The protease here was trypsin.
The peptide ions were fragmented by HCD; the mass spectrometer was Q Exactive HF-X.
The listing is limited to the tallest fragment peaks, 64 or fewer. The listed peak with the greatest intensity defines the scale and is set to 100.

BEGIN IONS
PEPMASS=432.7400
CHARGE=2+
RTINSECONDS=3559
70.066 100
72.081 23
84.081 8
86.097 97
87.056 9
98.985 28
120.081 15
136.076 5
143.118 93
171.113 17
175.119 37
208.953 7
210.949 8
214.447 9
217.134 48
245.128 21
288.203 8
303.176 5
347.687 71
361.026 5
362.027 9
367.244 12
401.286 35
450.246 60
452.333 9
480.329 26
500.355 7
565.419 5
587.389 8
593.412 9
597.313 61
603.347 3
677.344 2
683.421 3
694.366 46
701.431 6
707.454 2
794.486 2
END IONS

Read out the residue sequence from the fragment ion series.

Given a precursor m/z of 432.7400 and a charge of 2+, the neutral mass equals 863.465 Da.

With water plus a proton (19.018) as the starting point, the y ladder from the C-terminus reads:
y1 175.119: +156.101 = R
y2 303.176: +128.057 = Q
y3 450.246: +147.070 = F
y4 597.313: +147.067 = F
y5 694.366: +97.053 = P
From the final y ion to the full peptide (MH+): 170.11 = a mass that would fit A + V, or G + L/I

The steps fix <gap 170.11>PFFQR, where a mass stands for residues that they leave open.

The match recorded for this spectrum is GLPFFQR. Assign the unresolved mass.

170.11 Da is GL, whose residues add up to 170.106.
The whole peptide comes to 863.465 Da, against 863.465 measured.

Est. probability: 0.99
Ions assigned: 70.07 immonium P, 86.10 immonium L/I, 143.12 a(2), 347.69 y(5)²⁺, 597.31 y(4), 450.25 y(3), 217.13 internal PF-CO, 694.37 y(5), 175.12 y(1), 245.13 internal PF, 171.11 b(2), 120.08 immonium F, 303.18 y(2), 677.34 y(5)-NH3
Probably co-isolated: RPLLLNSVLLR/3 at m/z 431.95, with 288.20 y(2), 367.24 b(3), 401.29 y(3), 480.33 b(4), 500.36 y(4), 587.39 y(5), 593.41 b(5), 701.43 y(6), 707.45 b(6), 794.49 b(7)